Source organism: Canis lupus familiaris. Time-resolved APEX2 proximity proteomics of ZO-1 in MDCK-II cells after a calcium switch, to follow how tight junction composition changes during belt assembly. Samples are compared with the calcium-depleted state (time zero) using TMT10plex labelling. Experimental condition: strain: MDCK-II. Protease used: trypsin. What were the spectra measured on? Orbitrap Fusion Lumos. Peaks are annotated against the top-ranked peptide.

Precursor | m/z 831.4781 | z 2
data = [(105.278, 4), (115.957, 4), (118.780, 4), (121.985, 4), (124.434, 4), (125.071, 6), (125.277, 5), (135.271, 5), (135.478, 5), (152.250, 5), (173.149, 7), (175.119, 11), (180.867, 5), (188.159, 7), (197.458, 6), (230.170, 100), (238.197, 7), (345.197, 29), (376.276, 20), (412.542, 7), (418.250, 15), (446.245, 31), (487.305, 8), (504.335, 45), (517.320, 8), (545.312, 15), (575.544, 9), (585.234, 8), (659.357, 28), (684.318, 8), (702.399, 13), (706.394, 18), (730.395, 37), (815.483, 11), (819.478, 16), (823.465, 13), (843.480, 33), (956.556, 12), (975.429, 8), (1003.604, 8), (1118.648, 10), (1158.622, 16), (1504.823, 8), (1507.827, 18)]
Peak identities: y1+ +K[TMT6plex] (376.276), y2+ +Q (504.335), y4+ +SD (706.394), y5+ +I (819.478), y7+ +AL (1003.604), b1+ +[TMT6plex]-D (345.197), b2+ +T (446.245), b3+ +V (545.312), b4+ +N (659.357), b5+ +A (730.395), b6+ +L (843.480), b7+ +I (956.556), b9+ +SD (1158.622), y2-NH3+ (487.305), a2+ (418.250), a3+ (517.320), a5+ (702.399), a6+ (815.483), intact tag (230.170)
Suggested sequence: [TMT6plex]-DTVNALISDQK[TMT6plex]
How sure: secure
Formula: C66[13C]8H126N16[15N]2O24
Calculated monoisotopic mass: 1660.9401 Da
Mass error: +0.9 ppm
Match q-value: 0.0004